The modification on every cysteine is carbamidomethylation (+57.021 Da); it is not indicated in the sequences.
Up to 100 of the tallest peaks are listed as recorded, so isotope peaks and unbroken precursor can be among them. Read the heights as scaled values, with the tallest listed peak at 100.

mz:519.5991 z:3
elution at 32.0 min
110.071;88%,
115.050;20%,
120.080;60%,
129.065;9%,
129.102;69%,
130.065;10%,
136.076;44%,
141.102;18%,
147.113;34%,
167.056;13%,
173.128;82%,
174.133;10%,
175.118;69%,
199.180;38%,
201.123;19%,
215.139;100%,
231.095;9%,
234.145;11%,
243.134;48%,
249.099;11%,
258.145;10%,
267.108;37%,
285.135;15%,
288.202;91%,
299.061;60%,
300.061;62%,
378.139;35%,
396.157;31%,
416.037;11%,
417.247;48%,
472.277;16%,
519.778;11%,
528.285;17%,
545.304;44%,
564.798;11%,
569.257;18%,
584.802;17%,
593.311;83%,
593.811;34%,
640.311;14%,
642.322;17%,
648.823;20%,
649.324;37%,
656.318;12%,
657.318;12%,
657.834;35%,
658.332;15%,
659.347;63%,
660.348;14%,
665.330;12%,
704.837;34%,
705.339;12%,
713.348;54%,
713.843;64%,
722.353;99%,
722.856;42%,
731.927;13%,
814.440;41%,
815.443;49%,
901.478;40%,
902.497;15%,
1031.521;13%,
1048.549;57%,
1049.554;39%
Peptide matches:
1. LEEHFK[+114.0429]NQELR | confident
Chemical formula: C67H105N21O22
Calculated monoisotopic mass: 1555.7743 Da
Precursor error: +0.7 ppm
Explained intensity: 62%
Species: Mus musculus
Neutral mass: 1555.775 Da
Identified fragments: immonium H = 110.07; immonium F = 120.08; y1 = 175.12; a2 = 215.14; b2 = 243.13; internal EH-H2O = 249.10; internal EH = 267.11; internal HF = 285.14; y2 = 288.20; y3 = 417.25; y4-NH3 = 528.29; y4 = 545.30; y8-NH3++ = 584.80; y8++ = 593.31; y8++ M+1 = 593.81; y5-NH3 = 642.32; y9-H2O++ = 648.82; y9-NH3++ = 649.32; internal EHFK[+114.0429] = 656.32; y9++ = 657.83; y9++ M+1 = 658.33; y5 = 659.35; y5 M+1 = 660.35; y10-H2O++ = 713.35; y10-NH3++ = 713.84; y10++ = 722.35; y10++ M+1 = 722.86; y6 = 901.48; y7-NH3 = 1031.52; y7 = 1048.55; y7 M+1 = 1049.55

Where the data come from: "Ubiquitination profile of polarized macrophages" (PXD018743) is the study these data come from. Species: Mus musculus. The sample: material: macrophages; treatment: vehicle (PBS); extract: K-ε-GG ubiquitin remnant peptide enrichment. For digestion, trypsin was used. Which instrument and fragmentation? Q Exactive and HCD.